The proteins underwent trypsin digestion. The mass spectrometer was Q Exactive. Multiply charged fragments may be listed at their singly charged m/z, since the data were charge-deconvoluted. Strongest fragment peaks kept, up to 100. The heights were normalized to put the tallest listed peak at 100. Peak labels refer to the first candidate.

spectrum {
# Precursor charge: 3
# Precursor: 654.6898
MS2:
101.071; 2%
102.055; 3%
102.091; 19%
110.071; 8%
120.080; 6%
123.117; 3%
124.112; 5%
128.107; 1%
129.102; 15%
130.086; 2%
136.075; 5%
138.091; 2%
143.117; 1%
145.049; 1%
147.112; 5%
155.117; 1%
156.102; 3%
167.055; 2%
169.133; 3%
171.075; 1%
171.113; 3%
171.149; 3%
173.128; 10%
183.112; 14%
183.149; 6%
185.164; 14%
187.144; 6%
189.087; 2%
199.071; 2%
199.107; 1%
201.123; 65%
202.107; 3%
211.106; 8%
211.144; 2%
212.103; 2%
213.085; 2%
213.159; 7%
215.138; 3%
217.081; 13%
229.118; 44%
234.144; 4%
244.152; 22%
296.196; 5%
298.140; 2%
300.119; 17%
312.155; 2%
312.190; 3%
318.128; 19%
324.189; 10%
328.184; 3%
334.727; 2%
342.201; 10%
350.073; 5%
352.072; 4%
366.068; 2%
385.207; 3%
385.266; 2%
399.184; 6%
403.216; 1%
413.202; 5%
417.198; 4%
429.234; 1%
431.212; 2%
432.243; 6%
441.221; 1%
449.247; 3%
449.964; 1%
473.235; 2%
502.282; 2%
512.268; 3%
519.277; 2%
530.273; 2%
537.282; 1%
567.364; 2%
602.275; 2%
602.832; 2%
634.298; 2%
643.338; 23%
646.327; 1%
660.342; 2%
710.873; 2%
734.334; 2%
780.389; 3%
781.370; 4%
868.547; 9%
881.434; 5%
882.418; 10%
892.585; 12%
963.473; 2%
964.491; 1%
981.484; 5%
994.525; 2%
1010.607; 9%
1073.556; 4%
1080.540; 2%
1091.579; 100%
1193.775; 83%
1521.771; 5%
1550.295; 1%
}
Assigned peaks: 102.06 is a(1) | 110.07 is imm. H | 129.10 is y(1)-H2O | 130.09 is y(1)-NH3 | 147.11 is y(1) | 171.08 is internal TS-H2O | 171.11 is internal PT-CO | 183.15 is internal IP-CO | 185.16 is internal VI-CO | 187.14 is internal TI-CO | 189.09 is internal TS | 199.07 is internal TD-H2O | 199.11 is internal PT | 201.12 is a(2) | 211.11 is b(2)-H2O | 211.14 is internal IP | 212.10 is internal PN | 213.16 is internal VI | 215.14 is internal TI | 217.08 is internal TD | 229.12 is b(2) | 234.14 is y(2) | 300.12 is internal TDT-H2O | 312.19 is internal TIP | 318.13 is internal TDT | 324.19 is b(3)-H2O | 342.20 is b(3) | 417.20 is internal VTDT | 429.23 is internal IVTD | 431.21 is internal TDTI | 432.24 is y(4) | 441.22 is y(8)^2 | 449.25 is internal PITH | 537.28 is y(10)-H2O^2 | 602.83 is y(11)^2 | 643.34 is y(6) | 660.34 is internal PITHPN | 710.87 is y(13)^2 | 780.39 is y(7) | 881.43 is y(8) | 994.53 is y(9) | 1073.56 is y(10)-H2O | 1091.58 is y(10) | 1521.77 is y(14)
Potential peptides: {"EVIVTDTIPITHPNPTSK": "99%"}
Formula: C87H144N22O29 | Calculated mass: 1961.0470 Da | Precursor error: +0.3 ppm | Explained intensity: 59% | Cleavages seen: 13 of 17